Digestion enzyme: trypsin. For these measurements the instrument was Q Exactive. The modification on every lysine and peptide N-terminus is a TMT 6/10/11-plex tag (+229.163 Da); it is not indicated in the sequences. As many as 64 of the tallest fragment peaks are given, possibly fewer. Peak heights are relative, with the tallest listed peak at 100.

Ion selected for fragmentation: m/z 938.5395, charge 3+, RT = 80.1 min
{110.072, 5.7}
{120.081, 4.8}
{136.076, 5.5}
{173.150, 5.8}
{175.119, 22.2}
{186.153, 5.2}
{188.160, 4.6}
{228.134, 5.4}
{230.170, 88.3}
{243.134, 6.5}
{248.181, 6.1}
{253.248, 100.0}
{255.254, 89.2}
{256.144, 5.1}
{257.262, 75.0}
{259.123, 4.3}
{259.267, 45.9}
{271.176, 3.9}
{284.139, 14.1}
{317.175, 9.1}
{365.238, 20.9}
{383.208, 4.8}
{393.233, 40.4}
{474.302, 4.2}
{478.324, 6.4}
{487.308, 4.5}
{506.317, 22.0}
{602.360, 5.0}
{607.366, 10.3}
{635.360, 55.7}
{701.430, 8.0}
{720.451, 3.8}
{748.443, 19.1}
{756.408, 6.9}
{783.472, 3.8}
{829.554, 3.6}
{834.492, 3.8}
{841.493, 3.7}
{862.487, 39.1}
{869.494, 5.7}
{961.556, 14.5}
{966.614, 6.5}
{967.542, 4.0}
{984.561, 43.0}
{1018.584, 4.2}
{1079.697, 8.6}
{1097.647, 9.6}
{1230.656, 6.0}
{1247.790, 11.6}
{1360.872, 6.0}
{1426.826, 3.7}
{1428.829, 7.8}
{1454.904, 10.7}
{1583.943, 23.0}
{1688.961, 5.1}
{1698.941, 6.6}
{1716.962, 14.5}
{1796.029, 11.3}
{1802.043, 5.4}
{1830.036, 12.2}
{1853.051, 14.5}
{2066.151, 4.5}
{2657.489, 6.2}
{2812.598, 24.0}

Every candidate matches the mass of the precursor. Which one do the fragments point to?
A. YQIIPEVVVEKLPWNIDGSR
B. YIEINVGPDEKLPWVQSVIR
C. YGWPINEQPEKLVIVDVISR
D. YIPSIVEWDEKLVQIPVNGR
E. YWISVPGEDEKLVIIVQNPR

Option: B; peptide: YIEINVGPDEKLPWVQSVIR. Looking at matched b and y ions, we get 2 for A, 21 for B, 4 for C, 3 for D and 2 for E.

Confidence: 0.99
Matched peaks: 136.076 is immonium Y, 175.119 is y1, 228.134 is internal IN, 230.170 is cleaved tag, 243.134 is internal IE, 256.144 is internal PW-CO, 271.176 is y2-NH3, 284.139 is internal PW, 365.238 is a1, 383.208 is internal PWV, 393.233 is b1, 474.302 is y4, 478.324 is a2, 487.308 is internal EK, 506.317 is b2, 602.360 is y5, 607.366 is a3, 635.360 is b3, 701.430 is y6, 720.451 is a4, 748.443 is b4, 783.472 is y11-H2O++, 834.492 is a5, 862.487 is b5, 869.494 is y7-H2O, 961.556 is b6, 967.542 is y8-NH3, 984.561 is y8, 1018.584 is b7, 1097.647 is y9, 1230.656 is b9, 1454.904 is y10, 1583.943 is y11, 1688.961 is a11, 1716.962 is b11, 1796.029 is y13, 1802.043 is a12, 1830.036 is b12, 1853.051 is y14, 2066.151 is y16